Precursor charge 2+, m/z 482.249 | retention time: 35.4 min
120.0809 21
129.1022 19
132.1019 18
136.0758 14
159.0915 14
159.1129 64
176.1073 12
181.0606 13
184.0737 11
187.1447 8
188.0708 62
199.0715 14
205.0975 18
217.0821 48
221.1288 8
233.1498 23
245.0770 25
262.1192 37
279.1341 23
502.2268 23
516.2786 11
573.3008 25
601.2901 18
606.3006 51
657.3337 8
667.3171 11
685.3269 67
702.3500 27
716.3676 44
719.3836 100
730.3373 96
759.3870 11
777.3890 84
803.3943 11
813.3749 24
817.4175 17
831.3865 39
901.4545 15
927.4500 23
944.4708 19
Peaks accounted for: 159.0915: immonium W | 159.1129: a2 | 205.0975: y1 | 262.1192: y2 | 759.3870: b8 | 777.3890: y7
Ranking:
1. SVKQTGTGW (strong, 90%)
Formula: C42H66N12O14
Monoisotopic mass: 962.4821 Da
Explained intensity: 19%
Backbone bonds with an ion: 3 of 8
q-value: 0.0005
From protein: Trinucleotide repeat-containing gene 6C protein (TNRC6C, Q9HCJ0)
Position in protein: 894-902
Observed mass: 962.483 Da

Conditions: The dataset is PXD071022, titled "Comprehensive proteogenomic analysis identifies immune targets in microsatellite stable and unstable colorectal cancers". Species of origin: Homo sapiens. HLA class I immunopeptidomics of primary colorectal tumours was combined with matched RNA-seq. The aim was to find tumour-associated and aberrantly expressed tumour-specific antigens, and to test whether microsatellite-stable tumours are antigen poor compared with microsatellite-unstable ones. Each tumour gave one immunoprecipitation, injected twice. Protease digestion: not performed. The instrument used was Orbitrap Ascend.